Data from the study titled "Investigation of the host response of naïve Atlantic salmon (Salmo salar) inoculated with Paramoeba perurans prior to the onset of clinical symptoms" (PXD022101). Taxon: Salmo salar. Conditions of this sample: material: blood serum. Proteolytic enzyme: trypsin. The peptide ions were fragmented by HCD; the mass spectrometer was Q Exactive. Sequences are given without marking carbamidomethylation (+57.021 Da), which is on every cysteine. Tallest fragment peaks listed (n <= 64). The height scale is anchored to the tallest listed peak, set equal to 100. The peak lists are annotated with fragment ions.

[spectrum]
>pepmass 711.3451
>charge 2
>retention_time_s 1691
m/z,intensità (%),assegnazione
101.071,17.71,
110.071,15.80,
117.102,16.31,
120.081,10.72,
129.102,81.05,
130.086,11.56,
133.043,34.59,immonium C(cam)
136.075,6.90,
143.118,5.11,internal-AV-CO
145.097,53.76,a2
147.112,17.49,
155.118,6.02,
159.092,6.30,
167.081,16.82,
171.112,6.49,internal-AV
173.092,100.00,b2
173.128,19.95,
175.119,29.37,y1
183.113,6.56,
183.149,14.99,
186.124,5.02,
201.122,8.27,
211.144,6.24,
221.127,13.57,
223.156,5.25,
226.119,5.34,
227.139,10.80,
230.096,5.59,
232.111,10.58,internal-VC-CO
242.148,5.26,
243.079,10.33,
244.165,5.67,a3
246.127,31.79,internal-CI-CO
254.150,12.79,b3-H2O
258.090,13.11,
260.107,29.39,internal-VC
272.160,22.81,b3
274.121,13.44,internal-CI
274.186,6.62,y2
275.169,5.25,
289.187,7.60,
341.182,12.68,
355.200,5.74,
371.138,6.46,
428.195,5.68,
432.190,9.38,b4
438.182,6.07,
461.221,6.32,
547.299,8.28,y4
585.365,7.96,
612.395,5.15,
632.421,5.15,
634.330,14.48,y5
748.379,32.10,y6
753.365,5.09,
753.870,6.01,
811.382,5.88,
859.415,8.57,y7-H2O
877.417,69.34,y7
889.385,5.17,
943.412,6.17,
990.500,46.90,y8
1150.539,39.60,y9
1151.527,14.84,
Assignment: TAVCIENSCLVR (prob. 99%)
PTMs: only the fixed ones; Chemical formula: C57H100N18O20S2; Calculated mass: 1420.6803 Da; Matched intensity: 57%; Backbone bonds with an ion: 9 of 11; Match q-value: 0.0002; Neutral mass: 1420.676 Da; Order taken from the database: T1-A2, C9-L10